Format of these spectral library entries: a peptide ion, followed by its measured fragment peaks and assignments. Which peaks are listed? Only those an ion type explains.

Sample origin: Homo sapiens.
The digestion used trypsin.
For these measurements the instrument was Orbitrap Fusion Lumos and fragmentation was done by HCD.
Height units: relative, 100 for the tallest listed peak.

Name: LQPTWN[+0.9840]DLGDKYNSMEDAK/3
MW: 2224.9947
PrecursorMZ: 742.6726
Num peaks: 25
129.102 99 y1-H2O
130.086 38 y1-NH3
136.076 33 imm(Y)
147.113 56 y1
159.091 78 imm(W)
200.139 15 y2-H2O
201.124 20 y2-NH3
218.150 97 y2
225.123 55 b2-NH3
242.150 100 b2
333.177 24 y3
500.213 24 internal PTWN[+0.9840]
615.240 21 internal PTWN[+0.9840]D
680.289 21 y6
685.816 17 y12²⁺
794.335 24 y7
800.845 31 y14²⁺
893.883 47 y15²⁺
944.410 22 y16²⁺
957.396 27 y8
992.935 60 y17²⁺
1085.494 22 y9
1257.534 26 y11
1370.623 19 y12
1600.685 20 y14
Match probability: 0.98

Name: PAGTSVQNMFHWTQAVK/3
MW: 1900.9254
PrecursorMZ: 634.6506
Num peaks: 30
110.072 35 imm(H)
120.081 59 imm(F)
129.102 73 y1-H2O
130.086 48 y1-NH3
141.102 100 a2
147.113 71 y1
159.091 29 imm(W)
169.097 56 b2
171.113 30 internal AV
226.119 25 b3
246.181 20 y2
299.171 10 a4
309.155 10 b4-H2O
317.217 14 y3
327.165 16 b4
416.216 28 internal TSVQ
435.238 11 y7²⁺
445.275 9 y4
546.326 23 y5
720.331 13 b13-H2O²⁺
732.405 38 y6
867.426 15 y15²⁺
869.463 34 y7
894.419 10 y16-NH3²⁺
902.939 10 y16²⁺
1016.531 27 y8
1147.570 12 y9
1261.605 20 y10
1372.651 10 y11-NH3
1389.660 10 y11
Match probability: 0.99